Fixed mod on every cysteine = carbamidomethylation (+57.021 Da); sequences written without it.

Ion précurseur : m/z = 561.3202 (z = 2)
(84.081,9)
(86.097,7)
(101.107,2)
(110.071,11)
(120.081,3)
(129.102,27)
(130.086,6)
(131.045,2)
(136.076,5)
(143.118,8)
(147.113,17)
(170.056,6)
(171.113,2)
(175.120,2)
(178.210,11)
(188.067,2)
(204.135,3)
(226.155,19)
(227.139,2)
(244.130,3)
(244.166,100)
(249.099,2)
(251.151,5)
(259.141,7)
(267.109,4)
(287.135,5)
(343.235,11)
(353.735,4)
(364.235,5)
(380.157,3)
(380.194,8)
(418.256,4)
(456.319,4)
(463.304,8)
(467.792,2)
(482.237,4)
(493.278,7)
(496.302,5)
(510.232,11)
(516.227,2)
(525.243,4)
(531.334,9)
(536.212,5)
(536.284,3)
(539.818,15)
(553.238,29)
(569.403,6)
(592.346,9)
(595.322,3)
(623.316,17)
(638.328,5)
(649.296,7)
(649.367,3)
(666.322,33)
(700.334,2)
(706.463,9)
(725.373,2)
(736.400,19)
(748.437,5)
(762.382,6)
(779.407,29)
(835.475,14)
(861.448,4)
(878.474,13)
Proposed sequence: not identified
Precursor neutral mass: 1120.626 Da

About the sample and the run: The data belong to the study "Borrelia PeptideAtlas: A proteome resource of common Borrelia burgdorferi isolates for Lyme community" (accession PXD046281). Derived from Borreliella burgdorferi. Recorded for this sample: run type: fraction series; strain: B31-5A4; extract: total proteome, high pH reversed-phase fractionation; fraction: fraction 1.